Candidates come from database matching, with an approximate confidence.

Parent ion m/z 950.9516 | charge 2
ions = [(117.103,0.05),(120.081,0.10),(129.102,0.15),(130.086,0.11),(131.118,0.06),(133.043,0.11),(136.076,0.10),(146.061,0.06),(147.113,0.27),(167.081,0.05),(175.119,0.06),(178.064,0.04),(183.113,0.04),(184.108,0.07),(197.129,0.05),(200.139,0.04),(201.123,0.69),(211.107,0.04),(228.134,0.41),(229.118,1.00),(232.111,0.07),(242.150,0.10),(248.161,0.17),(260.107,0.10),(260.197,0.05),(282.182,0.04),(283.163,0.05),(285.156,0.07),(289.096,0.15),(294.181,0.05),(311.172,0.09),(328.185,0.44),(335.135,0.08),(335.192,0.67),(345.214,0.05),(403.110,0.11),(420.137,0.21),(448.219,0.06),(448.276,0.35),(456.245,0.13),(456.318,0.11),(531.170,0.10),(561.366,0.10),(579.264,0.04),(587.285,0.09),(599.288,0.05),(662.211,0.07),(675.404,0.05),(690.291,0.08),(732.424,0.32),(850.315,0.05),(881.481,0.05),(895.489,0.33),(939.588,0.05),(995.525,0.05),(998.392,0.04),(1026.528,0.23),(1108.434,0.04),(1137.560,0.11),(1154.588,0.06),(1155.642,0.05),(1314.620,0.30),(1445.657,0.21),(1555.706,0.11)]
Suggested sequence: DLVQMC[+57.0215]QMYGNIISTK
ID confidence: almost certain
Calculated monoisotopic mass: 1899.8893 Da
Mass error: -0.3 ppm
Share of listed intensity explained: 79%
Measured neutral mass: 1899.889 Da
Order not shown by the fragments: D1-L2
Ion assignments: 147.11 = y1, 248.16 = y2, 335.19 = y3, 448.28 = y4, 561.37 = y5, 675.40 = y6, 732.42 = y7, 895.49 = y8, 1026.53 = y9, 1154.59 = y10, 1314.62 = y11, 1445.66 = y12, 229.12 = b2, 328.19 = b3, 456.25 = b4, 587.29 = b5, 129.10 = y1-H2O, 130.09 = y1-NH3, 1137.56 = y10-NH3, 1555.71 = y13-H2O, 211.11 = b2-H2O, 201.12 = a2, 200.14 = internal-VQ-CO, 228.13 = internal-VQ, 232.11 = internal-QM-CO, 260.11 = internal-QM, 285.16 = internal-GNI, 289.10 = internal-C[+57.0215]Q, 335.14 = internal-YGN, 420.14 = internal-QMC[+57.0215], 448.22 = internal-YGNI, 133.04 = immonium C(cam), 136.08 = immonium Y

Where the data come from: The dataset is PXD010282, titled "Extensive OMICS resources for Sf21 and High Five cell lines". Species listed for the study: Spodoptera frugiperda and Trichoplusia ni. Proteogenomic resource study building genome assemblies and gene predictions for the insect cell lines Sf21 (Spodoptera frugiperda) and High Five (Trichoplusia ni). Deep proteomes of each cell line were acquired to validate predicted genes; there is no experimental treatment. The sample: strain: Sf21; material: cells; extract: tryptic peptides, high pH reversed-phase prefractionated; method: MaxQuant Andromeda peak list, HCD FTMS. Protease: trypsin. These are deconvoluted peaks, so an ion of higher charge, the precursor included, can appear at its 1+ m/z.